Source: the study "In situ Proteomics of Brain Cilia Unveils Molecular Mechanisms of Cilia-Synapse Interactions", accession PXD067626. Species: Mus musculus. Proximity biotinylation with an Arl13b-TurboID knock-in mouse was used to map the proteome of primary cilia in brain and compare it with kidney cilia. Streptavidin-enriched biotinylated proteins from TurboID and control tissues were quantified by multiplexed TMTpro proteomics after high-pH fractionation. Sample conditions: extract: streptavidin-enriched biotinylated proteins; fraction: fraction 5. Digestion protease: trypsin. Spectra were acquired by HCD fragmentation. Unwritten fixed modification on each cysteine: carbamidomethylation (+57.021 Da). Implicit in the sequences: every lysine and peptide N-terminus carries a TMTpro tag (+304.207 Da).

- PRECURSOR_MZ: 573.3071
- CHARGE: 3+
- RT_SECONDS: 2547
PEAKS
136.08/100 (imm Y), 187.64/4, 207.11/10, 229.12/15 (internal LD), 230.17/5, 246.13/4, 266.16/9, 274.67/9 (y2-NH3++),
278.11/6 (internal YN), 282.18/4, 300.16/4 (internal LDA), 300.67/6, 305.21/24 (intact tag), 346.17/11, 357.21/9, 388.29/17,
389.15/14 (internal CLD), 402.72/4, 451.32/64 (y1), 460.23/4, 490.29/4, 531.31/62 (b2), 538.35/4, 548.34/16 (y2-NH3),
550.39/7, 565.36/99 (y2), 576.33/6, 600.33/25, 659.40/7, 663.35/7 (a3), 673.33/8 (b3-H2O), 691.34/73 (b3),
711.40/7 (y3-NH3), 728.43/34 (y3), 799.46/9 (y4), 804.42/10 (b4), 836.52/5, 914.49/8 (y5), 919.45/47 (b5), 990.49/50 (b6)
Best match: PECLDAYNK
ID confidence: 99%
Modifications: only the fixed ones
Formula: C63[13C]14H122N14[15N]4O23S
Precursor error: -0.4 ppm
Share of listed intensity explained: 82%
Source protein: Protein NipSnap homolog 2 (Nipsnap2, O55126)
Residues whose order the peaks leave open: P1-E2